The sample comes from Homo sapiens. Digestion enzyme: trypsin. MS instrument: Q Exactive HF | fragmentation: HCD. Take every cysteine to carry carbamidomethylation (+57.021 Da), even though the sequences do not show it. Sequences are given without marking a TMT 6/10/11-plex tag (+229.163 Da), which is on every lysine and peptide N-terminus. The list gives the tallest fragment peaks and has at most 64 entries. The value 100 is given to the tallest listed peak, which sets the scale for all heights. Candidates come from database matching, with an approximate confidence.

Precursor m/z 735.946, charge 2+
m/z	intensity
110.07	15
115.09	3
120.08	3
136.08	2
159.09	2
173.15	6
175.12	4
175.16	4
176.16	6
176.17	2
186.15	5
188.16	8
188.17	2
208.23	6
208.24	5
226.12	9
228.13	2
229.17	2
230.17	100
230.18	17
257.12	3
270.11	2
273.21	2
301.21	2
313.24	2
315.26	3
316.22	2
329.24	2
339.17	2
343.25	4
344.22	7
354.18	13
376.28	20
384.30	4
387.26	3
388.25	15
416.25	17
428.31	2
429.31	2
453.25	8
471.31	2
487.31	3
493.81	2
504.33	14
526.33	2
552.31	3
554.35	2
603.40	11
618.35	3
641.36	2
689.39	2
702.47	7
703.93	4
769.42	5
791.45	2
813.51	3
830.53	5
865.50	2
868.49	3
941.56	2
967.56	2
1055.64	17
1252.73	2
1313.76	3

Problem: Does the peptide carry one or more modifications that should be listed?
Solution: The answer is no.

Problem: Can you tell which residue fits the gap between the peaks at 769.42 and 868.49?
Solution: Observed 99.07, residue mass 99.07, matched to valine (V).

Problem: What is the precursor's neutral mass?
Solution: (m/z − 1.00728) × 2 = 1469.877 Da.

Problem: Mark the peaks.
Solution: [(159.09, "imm W"), (230.17, "whole tag"), (354.18, "int. PQQ"), (376.28, "y1"), (388.25, "a1"), (416.25, "b1"), (453.25, "int. PQQV"), (487.31, "y2-NH3"), (504.33, "y2"), (552.31, "int. PQQVV"), (603.40, "y3"), (641.36, "b3"), (702.47, "y4"), (769.42, "b4"), (813.51, "y5-NH3"), (830.53, "y5"), (868.49, "b5"), (941.56, "y6-NH3"), (967.56, "b6"), (1055.64, "y7")]

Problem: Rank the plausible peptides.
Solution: WPQQVVQK (secure, 99%)

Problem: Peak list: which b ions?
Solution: b1, b3, b4, b5 and b6.

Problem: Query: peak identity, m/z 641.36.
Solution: The ion b3 gives the peak at m/z 641.36; it corresponds to the first 3 residues (WPQ), charge 1+.

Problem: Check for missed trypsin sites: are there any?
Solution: No site was missed.

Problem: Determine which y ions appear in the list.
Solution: y1, y2, y3, y4, y5 and y7.